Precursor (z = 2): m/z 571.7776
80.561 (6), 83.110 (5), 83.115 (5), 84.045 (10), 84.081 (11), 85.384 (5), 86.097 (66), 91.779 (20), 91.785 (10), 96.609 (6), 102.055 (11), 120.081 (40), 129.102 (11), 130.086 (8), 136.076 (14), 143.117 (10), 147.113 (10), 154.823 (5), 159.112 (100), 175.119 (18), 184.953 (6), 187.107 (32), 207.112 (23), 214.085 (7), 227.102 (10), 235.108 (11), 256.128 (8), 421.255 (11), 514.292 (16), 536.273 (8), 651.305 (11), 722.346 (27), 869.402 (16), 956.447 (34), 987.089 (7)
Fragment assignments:
| m/z | ion |
|---|---|
| 175.12 | y(1) +R |
| 421.26 | y(3) +FV |
| 651.31 | y(5) +DD |
| 722.35 | y(6) +A |
| 869.40 | y(7) +F |
| 956.45 | y(8) +S |
| 187.11 | b(2) +SV |
| 256.13 | b(3)-H2O |
| 159.11 | a(2) |
| 207.11 | internal SF-CO |
| 235.11 | internal SF |
| 120.08 | imm F |
Putative peptide: SVSFADDFVR
Estimated confidence: 0.99
Modifications: none
Chemical formula: C51H75N13O17
Calculated mass: 1141.5404 Da
Error: +0.2 ppm
Intensity explained: 55%
Backbone bonds with an ion: 6 of 9
Protein match: Serpin H1 (Serpinh1, P19324)
Order not fixed by the main ion series: S1-V2, F8-V9

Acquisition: Sampled organism(s): Mus musculus. enzyme=trypsin. Spectra from Q Exactive, fragmentation method HCD.